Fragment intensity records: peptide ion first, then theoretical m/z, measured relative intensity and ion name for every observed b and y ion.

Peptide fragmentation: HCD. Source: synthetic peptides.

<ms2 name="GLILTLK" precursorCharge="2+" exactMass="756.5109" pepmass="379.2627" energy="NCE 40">
<mz>147.113 171.113 260.197 284.197 361.245 474.329 587.413</mz>
<intensity>100 26 72 11 58 42 18</intensity>
<label>"y1" "b2" "y2" "b3" "y3" "y4" "y5"</label>
</ms2>

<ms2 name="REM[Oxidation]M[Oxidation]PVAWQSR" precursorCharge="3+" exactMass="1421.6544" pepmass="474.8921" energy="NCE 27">
<mz>175.119 217.097 262.151 286.151 288.648 290.615 324.167 339.141 388.675 390.210 422.227 424.194 433.186 495.745 517.233 576.289 580.222 647.326 677.275 746.394 776.343 843.447 847.380 1033.459</mz>
<intensity>2 7 3 2 2 51 1 3 5 9 3 2 18 1 1 28 57 100 1 3 4 6 3 1</intensity>
<label>"y1" "b3++" "y2" "b2" "y4++" "b4++" "y5++" "b5++" "b6++" "y3" "y7++" "b7++" "b3" "y8++" "b8++" "y4" "b4" "y5" "b5" "y6" "b6" "y7" "b7" "b8"</label>
</ms2>

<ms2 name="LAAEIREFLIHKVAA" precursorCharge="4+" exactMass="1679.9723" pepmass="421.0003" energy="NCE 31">
<mz>161.092 185.128 256.166 260.160 263.161 319.703 376.245 388.255 392.222 432.931 449.779 465.756 475.945 499.624 523.303 525.314 592.351 638.398 647.369 648.893 713.414 748.933 751.482 783.436 930.504 1043.588</mz>
<intensity>26 34 4 4 53 25 5 47 2 14 5 2 11 69 59 100 5 32 4 21 48 28 5 3 40 13</intensity>
<label>"y2" "b2" "b3" "y3" "y5++" "y6++" "y7++" "y4" "b7++" "y11+++" "y8++" "b8++" "y12+++" "y13+++" "y14+++" "y5" "y10++" "y6" "b11++" "y11++" "y12++" "y13++" "y7" "b7" "b8" "b9"</label>
</ms2>

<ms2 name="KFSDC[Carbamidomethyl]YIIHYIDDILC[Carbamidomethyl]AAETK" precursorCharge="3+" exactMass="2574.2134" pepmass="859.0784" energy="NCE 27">
<mz>147.113 248.160 276.171 478.230 582.779 679.308 720.853 774.872 778.366 792.392 831.414 835.880 892.422 914.408 948.964 1027.492 1049.503 1135.530 1150.532 1224.067 1248.614 1411.677</mz>
<intensity>18 26 14 24 100 25 17 40 25 23 20 43 21 19 22 40 23 52 34 18 38 43</intensity>
<label>"y1" "y2" "b2" "b4" "b9++" "y6" "b11++" "y13++" "b12++" "y7" "y14++" "b13++" "b14++" "b7" "b15++" "b8" "y17++" "y10" "y19++" "y20++" "y11" "y12"</label>
</ms2>

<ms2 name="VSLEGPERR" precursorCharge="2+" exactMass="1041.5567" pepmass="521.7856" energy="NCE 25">
<mz>175.119 187.108 279.161 307.672 331.220 372.193 428.735 429.234 472.251 486.256 557.315 614.337 712.351 743.379 868.452</mz>
<intensity>25 12 3 100 56 7 13 16 13 3 5 17 17 7 12</intensity>
<label>"y1" "b2" "y4++" "y5++" "y2" "y6++" "y7++" "b4" "y8++" "b5" "y4" "y5" "b7" "y6" "b8"</label>
</ms2>

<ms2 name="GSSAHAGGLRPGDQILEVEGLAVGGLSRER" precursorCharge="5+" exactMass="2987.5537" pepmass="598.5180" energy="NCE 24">
<mz>175.119 387.714 415.230 437.249 448.253 468.904 472.767 506.599 528.962 529.309 549.613 557.820 582.281 622.341 644.657 646.311 660.379 671.875 702.853 736.397 759.395 792.939 823.916 873.490 937.971 966.482</mz>
<intensity>5 11 4 16 4 6 30 6 13 17 7 90 6 95 12 82 6 51 100 71 36 39 61 16 5 13</intensity>
<label>"y1" "y7++" "y12+++" "y8++" "y13+++" "b15+++" "y9++" "b16+++" "y15+++" "y10++" "b17+++" "y11++" "b13++" "y12++" "b20+++" "b14++" "y5" "y13++" "b15++" "y14++" "b16++" "y15++" "b17++" "y8" "b19++" "b20++"</label>
</ms2>

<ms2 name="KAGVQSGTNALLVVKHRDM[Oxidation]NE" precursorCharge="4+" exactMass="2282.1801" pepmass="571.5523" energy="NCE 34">
<mz>148.060 200.139 242.648 257.161 262.103 286.164 356.229 365.198 409.139 422.220 457.247 457.738 473.214 484.288 522.748 571.320 572.282 628.341 628.824 676.349 680.267 685.366 720.885 729.389 777.906 817.326 828.430 843.432 856.941 900.457 914.469 945.421 1027.553 1044.489 1143.557 1256.642</mz>
<intensity>18 7 10 5 2 4 42 6 6 4 3 18 14 19 27 24 79 20 100 4 10 54 30 12 26 31 11 13 6 9 13 15 2 13 6 2</intensity>
<label>"y1" "b2" "b5++" "b3" "y2" "b6++" "b4" "b8++" "y3" "b9++" "y11+++" "b10++" "y7++" "b5" "y8++" "b6" "y9++" "b7" "y10++" "y18+++" "y5" "y11++" "y12++" "b8" "y13++" "y6" "y14++" "b9" "y15++" "y16++" "b10" "y7" "b11" "y8" "y9" "y10"</label>
</ms2>

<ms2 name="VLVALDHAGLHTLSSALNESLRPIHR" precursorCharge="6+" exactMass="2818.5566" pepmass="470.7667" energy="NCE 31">
<mz>175.119 213.160 261.661 293.515 312.178 312.228 339.712 383.265 396.254 425.262 439.770 495.293 504.291 522.315 561.312 563.822 565.316 605.004 614.346 617.854 653.373 670.888 691.383 696.889 714.404 737.070 740.405 757.920 775.412 793.438 796.947 847.471 989.578</mz>
<intensity>26 36 2 2 4 3 2 1 17 1 57 10 55 18 100 4 6 2 8 12 9 5 4 10 5 2 35 4 4 3 11 5 1</intensity>
<label>"y1" "b2" "y4++" "y7+++" "y2" "b3" "y5++" "b4" "y6++" "y3" "y7++" "b10++" "y8++" "y4" "y9++" "b11++" "y15+++" "b18+++" "b12++" "y10++" "y11++" "b13++" "y19+++" "y12++" "b14++" "y20+++" "y13++" "b15++" "y21+++" "b16++" "y14++" "y15++" "b10"</label>
</ms2>

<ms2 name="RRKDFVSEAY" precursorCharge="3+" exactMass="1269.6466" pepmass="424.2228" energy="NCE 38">
<mz>157.108 182.081 221.156 253.118 278.669 313.210 352.204 401.738 441.304 445.254 509.775 545.294 556.331 703.400 802.468 1018.543</mz>
<intensity>2 100 4 9 72 3 14 16 2 23 83 15 6 2 2 1</intensity>
<label>"b2++" "y1" "b3++" "y2" "b4++" "b2" "b5++" "b6++" "b3" "b7++" "b8++" "b9++" "b4" "b5" "b6" "b8"</label>
</ms2>

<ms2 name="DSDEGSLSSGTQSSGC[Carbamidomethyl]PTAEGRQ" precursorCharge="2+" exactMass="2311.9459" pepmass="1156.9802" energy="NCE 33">
<mz>147.076 203.066 303.178 318.093 360.199 447.136 489.242 504.157 560.279 591.189 639.281 661.326 704.273 718.315 758.379 761.831 791.305 805.347 861.889 878.337 918.410 935.359 975.431 1036.406 1062.463 1149.495 1164.465 1251.497 1277.554 1378.602 1435.623 1522.655 1609.687</mz>
<intensity>2 7 7 10 67 8 41 8 31 16 1 8 9 1 100 1 7 2 1 2 13 1 24 2 24 27 1 1 10 3 7 3 1</intensity>
<label>"y1" "b2" "y2" "b3" "y3" "b4" "y4" "b5" "y5" "b6" "y12++" "y6" "b7" "y14++" "y7" "y15++" "b8" "y16++" "y17++" "b9" "y8" "b10" "y9" "b11" "y10" "y11" "b12" "b13" "y12" "y13" "y14" "y15" "y16"</label>
</ms2>